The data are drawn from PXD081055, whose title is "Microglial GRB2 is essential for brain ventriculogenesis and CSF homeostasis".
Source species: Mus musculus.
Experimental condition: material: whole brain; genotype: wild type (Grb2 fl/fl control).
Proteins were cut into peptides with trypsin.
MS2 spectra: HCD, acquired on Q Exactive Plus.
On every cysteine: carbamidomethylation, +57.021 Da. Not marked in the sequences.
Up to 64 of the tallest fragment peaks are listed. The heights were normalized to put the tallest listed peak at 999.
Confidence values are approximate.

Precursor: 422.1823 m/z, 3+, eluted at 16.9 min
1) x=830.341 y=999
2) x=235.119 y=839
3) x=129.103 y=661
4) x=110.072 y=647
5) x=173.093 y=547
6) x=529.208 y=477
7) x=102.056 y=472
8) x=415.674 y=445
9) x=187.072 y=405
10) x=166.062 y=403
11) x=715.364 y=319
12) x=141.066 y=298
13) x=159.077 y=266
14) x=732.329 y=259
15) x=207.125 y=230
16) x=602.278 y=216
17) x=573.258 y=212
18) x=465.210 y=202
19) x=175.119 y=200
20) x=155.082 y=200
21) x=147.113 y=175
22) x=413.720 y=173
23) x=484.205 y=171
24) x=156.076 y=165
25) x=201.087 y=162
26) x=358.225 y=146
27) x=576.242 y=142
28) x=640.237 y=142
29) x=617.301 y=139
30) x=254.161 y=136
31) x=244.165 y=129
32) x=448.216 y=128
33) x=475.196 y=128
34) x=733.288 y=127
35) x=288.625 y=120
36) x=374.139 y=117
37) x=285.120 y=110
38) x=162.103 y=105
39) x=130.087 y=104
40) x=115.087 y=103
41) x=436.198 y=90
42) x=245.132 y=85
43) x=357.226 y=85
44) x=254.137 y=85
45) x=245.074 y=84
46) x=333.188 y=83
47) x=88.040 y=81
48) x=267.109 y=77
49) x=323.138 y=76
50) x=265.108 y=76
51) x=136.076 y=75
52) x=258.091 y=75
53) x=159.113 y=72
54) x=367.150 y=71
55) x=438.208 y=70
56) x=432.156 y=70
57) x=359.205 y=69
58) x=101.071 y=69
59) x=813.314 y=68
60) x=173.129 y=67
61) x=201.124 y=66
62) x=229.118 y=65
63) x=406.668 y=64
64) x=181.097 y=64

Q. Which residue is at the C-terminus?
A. Arginine, i.e. R.

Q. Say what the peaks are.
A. [(175.119, "y1 +R"), (436.198, "y3 +TC"), (573.258, "y4 +H"), (733.288, "y5 +C"), (367.150, "y5++"), (830.341, "y6 +P"), (415.674, "y6++"), (484.205, "y7++ +H"), (323.138, "y7+++"), (201.087, "b2 +AE"), (813.314, "y6-NH3"), (406.668, "y6-H2O++"), (475.196, "y7-H2O++"), (173.093, "a2"), (102.056, "imm(E)"), (110.072, "imm(H)")]

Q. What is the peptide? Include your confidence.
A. AEPHPCHTCR, probability 99%